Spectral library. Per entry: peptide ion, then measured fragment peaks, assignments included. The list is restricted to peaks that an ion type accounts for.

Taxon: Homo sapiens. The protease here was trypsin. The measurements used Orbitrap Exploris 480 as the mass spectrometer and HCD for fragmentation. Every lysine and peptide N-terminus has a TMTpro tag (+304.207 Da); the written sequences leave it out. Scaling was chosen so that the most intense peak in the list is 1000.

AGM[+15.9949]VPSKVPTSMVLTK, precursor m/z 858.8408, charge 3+
    [1180.693,1000] y8
    [305.215,867] whole tag
    [615.378,808] b4-CH4SO
    [451.320,787] y1
    [552.367,763] y2
    [665.452,691] y3
    [376.252,667] b1
    [580.308,491] b3
    [716.463,476] int VPSK
    [516.310,474] b3-CH4SO
    [679.377,411] b4
    [433.273,322] b2
    [648.386,298] b7^2+
    [764.520,255] y4
    [697.921,253] b8^2+
    [348.257,228] a1
    [982.594,226] y6
    [651.383,199] a4
    [417.181,174] int PTSM
    [516.249,162] int PTSMV
    [895.554,136] y5
Estimated probability: 0.99

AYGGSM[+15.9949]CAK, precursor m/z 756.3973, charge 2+
    [376.251,1000] b1
    [305.215,565] whole tag
    [451.319,560] y1
    [348.257,440] a1
    [740.390,365] b5
    [795.433,345] y5-CH4SO
    [653.357,330] b4
    [1072.541,315] y8-CH4SO
    [539.314,292] b2
    [596.336,251] b3
Estimated probability: 0.99

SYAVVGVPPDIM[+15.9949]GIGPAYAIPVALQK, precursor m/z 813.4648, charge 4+
    [725.415,1000] b4
    [881.505,921] b6
    [136.076,902] immonium Y
    [451.320,792] y1
    [959.621,779] y6
    [626.347,772] b3
    [980.575,527] b7
    [268.166,496] int IGP
    [579.378,495] y2
    [169.134,375] int VP-CO
    [197.128,356] int VP
    [824.485,355] b5
    [692.463,335] y3
    [763.499,236] y4
    [555.311,200] b2
    [423.225,189] int PPDI
    [305.215,176] whole tag
    [697.422,172] a4
    [480.316,151] y6^2+
    [952.579,149] a7
    [392.247,135] b1
    [562.351,122] y2-NH3
    [381.250,102] int AIPV
    [598.352,93] a3
    [627.282,89] int PPDIM[+15.9949]G
    [332.162,84] int PAY
    [155.082,83] int GP
    [169.097,81] int PA
    [310.140,80] int PPD
    [570.259,77] int PPDIM[+15.9949]
    [226.119,66] int GPA
    [141.102,66] int PA-CO
    [1072.703,64] y7
    [862.564,63] y5
    [561.368,63] y2-H2O
Estimated probability: 0.99

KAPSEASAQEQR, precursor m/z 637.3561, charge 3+
    [175.119,1000] y1
    [1102.511,957] y10
    [303.178,701] y2
    [1173.549,542] y11
    [305.214,441] whole tag
    [789.383,421] y7
    [404.780,252] b2^2+
    [286.151,230] y2-NH3
    [158.092,206] y1-NH3
    [369.261,193] b1^2+
    [640.377,179] b7^2+
    [112.087,157] immonium R-NH3
    [596.862,143] b6^2+
    [718.346,141] y6
    [1005.452,121] y9
    [739.922,119] b9^2+
    [561.340,112] b5^2+
    [675.894,98] b8^2+
Estimated probability: 0.99